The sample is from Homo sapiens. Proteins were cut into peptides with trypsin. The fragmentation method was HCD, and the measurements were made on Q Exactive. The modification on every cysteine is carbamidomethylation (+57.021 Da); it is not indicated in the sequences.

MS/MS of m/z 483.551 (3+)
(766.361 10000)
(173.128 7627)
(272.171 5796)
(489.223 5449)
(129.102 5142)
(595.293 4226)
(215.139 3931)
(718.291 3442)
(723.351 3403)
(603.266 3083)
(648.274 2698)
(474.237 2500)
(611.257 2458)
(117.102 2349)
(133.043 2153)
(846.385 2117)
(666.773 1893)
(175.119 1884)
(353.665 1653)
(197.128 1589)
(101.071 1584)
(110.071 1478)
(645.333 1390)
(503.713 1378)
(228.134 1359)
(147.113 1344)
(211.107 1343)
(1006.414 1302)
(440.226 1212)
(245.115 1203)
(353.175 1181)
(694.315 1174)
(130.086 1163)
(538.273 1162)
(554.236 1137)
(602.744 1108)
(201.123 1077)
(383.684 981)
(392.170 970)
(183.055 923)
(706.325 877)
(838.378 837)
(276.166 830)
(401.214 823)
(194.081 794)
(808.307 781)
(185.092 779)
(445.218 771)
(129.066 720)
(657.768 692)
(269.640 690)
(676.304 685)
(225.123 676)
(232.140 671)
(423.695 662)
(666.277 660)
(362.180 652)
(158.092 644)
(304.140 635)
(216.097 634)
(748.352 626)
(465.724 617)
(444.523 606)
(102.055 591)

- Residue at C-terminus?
  The residue is arginine (R).

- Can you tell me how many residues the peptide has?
  12 residues in total.

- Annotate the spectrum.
  175.119 = y_1 +R | 232.140 = y_2 +G | 392.170 = y_3 +C | 489.223 = y_4 +P | 245.115 = y_4++ | 718.291 = y_6 +DN | 1006.414 = y_8 +CK | 503.713 = y_8++ | 554.236 = y_9++ +T | 611.257 = y_10++ +N | 228.134 = b_2 +VQ | 423.695 = b_7++ | 158.092 = y_1-NH3 | 602.744 = y_10-NH3++ | 666.277 = y_11-H2O++ | 666.773 = y_11-NH3++ | 211.107 = b_2-NH3 | 101.071 = imm(Q) | 133.043 = imm(C(cam))

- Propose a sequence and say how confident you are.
  VQNTCKDNPCGR
Est. probability: 99%
Alternatives: none

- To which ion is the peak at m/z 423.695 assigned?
  Ion: b_7++. m/z: 423.695. Corresponds to the first 7 residues (VQNTCKD), charge 2+.

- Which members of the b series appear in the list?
  b2 and b7.

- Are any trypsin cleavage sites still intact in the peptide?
  1 skipped, after K6.